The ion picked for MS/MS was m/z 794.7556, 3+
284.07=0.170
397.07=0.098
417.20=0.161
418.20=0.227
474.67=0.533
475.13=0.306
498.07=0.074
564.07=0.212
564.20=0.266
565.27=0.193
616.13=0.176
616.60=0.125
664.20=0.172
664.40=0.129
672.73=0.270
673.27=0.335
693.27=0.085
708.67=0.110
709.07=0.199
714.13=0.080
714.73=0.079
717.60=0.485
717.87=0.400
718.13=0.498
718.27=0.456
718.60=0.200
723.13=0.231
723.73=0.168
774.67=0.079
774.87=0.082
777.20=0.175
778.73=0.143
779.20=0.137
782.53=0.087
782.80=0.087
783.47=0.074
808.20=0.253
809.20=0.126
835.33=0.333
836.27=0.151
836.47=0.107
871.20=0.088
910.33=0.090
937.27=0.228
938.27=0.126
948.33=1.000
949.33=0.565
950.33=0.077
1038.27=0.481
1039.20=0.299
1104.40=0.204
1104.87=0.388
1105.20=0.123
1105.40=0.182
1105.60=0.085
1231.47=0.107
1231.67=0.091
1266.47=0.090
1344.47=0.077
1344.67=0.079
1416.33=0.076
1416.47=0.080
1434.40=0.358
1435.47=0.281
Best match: (+304.21)-LFVGNLPADITEDEFK(+114.03)R
Reliability: probable
Mass error: +0.4 ppm; Explained intensity: 59%; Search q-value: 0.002; Organism: Homo sapiens; Precursor neutral mass: 2381.245 Da; Order taken from the database: F2-V3, G4-N5, P7-A8
Marked peaks: {"417.20": "y_2", "564.20": "y_3", "693.27": "y_4", "808.20": "y_5", "937.27": "y_6", "1038.27": "y_7", "1266.47": "y_9", "1434.40": "y_11", "718.13": "y_11 2+", "774.87": "y_12 2+", "418.20": "b_1", "664.20": "b_3", "835.33": "b_5", "948.33": "b_6", "474.67": "b_6 2+", "1231.47": "b_9", "616.13": "b_9 2+", "1344.67": "b_10", "673.27": "b_10 2+", "723.13": "b_11 2+", "910.33": "b_14 2+", "1104.87": "b_16 2+", "714.13": "b_11-H2O 2+", "778.73": "b_12-H2O 2+", "809.20": "y_5 isotope", "836.27": "b_5 isotope", "938.27": "y_6 isotope", "949.33": "b_6 isotope", "1039.20": "y_7 isotope", "1435.47": "y_11 isotope"}

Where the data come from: Material from Homo sapiens was analysed. Recorded for this sample: material: pluripotent stem cell chromatin; extract: anti-PCGF3+5 chromatin immunoprecipitation (RIME). Proteins were proteolysed with trypsin. MS instrument: Orbitrap Fusion Lumos | fragmentation: CID. Fragment tolerance: 0.5 m/z.